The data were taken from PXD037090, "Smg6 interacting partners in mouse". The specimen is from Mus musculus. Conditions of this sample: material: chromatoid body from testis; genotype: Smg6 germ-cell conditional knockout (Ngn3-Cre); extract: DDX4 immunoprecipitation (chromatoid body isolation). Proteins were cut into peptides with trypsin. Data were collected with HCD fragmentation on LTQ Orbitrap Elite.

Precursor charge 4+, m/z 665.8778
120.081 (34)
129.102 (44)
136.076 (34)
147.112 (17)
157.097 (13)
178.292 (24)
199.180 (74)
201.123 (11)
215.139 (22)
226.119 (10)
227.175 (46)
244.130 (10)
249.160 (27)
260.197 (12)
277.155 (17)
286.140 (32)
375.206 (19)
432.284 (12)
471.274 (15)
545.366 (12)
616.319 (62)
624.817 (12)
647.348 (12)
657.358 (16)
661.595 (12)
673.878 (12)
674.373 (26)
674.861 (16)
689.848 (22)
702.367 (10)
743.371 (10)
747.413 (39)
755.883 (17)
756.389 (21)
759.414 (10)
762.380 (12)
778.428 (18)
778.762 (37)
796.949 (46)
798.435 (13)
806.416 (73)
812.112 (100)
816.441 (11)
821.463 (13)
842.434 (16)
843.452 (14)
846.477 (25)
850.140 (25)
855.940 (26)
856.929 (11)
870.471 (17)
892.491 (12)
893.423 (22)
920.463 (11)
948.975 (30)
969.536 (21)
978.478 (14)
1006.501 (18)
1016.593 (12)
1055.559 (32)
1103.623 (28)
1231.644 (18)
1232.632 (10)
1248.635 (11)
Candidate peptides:
  ILTGGADKNVVVFDKSTEQILATLK	99%
PTMs: none
Formula: C119H202N30O38
Theoretical neutral mass: 2659.4796 Da
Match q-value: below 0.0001
Protein: Pre-mRNA-processing factor 19 (Prpf19, Q99KP6)
Residues the ladder does not order: G5-N9, D14-K15, T17-I20, A22-T23
Fragment matches: 147.112 [y1]; 260.197 [y2]; 432.284 [y4]; 545.366 [y5]; 1016.593 [y9]; 1103.623 [y10]; 673.878 [y12++]; 747.413 [y13++]; 796.949 [y14++]; 846.477 [y15++]; 759.414 [y21+++]; 778.428 [y22+++]; 812.112 [y23+++]; 227.175 [b2]; 870.471 [b9]; 969.536 [b10]; 129.102 [y1-H2O]; 199.180 [a2]; 120.081 [imm F]; 778.762 [y22+++ M+1]